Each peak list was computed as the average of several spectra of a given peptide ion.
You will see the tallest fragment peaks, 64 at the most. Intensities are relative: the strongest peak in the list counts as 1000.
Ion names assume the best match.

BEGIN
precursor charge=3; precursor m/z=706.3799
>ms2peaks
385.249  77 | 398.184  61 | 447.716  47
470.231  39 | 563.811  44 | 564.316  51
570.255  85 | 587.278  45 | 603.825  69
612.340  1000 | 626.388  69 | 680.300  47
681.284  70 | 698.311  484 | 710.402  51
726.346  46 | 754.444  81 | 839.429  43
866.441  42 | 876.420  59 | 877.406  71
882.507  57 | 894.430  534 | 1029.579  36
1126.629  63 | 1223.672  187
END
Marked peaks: 385.25 y3+, 626.39 y5+, 754.44 y6+, 882.51 y7+, 1029.58 y8+, 1126.63 y9+, 563.81 y9++, 1223.67 y10+, 612.34 y10++, 710.40 y12++, 570.26 b7+, 698.31 b8+, 894.43 b10+, 603.83 y10-NH3++, 680.30 b8-H2O+, 681.28 b8-NH3+, 876.42 b10-H2O+, 877.41 b10-NH3+, 866.44 a10+, 470.23 int PPFQ, 726.35 int PPFQQQ, 564.32 y9++ isotope
Leading candidate: GAGAQGQQPVPPFQQQILPR
Assignment confidence: fairly confident, 90%
Theoretical neutral mass: 2116.1178 Da
Bonds covered: 9 of 19

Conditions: The origin of the sample is Zea mays. Note that fragmentation was by CID.